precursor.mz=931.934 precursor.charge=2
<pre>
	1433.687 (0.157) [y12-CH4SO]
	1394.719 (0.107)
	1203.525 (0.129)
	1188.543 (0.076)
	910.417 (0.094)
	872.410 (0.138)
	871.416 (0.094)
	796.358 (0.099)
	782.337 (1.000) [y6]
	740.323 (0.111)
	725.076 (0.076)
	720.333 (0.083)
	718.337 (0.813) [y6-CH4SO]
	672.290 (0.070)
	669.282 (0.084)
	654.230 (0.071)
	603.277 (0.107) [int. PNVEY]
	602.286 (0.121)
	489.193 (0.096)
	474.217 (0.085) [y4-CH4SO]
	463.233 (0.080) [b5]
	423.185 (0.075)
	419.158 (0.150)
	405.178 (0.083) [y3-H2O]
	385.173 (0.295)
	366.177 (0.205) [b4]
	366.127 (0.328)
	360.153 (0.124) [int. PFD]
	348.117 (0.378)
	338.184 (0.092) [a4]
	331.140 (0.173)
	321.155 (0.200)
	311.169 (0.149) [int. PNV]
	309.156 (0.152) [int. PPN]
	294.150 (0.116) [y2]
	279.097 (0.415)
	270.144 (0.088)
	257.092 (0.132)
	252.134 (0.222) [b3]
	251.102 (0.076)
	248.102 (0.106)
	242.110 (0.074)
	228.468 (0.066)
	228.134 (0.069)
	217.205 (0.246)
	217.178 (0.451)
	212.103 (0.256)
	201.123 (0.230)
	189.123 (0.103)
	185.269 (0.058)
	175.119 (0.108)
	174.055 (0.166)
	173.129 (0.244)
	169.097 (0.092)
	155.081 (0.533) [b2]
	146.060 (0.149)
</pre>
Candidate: GPPNPNVEYIPFDEM[Oxidation]K
Conf.: 90%
Calculated mass: 1861.8557 Da; Intensity explained: 39%; Cleavages seen: 6 of 15; Protein's organism: Homo sapiens; Neutral mass: 1861.853 Da; Stretches of unproven order: G1-P2, N6-I10, P11-E14, M15-K16

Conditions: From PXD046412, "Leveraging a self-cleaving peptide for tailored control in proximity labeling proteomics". The sample analysed here came from Homo sapiens. Digestion protease: trypsin. Measurements were performed with Q Exactive HF as the instrument. Processing: isotope clusters collapsed and converted to charge 1; other peaks left as measured.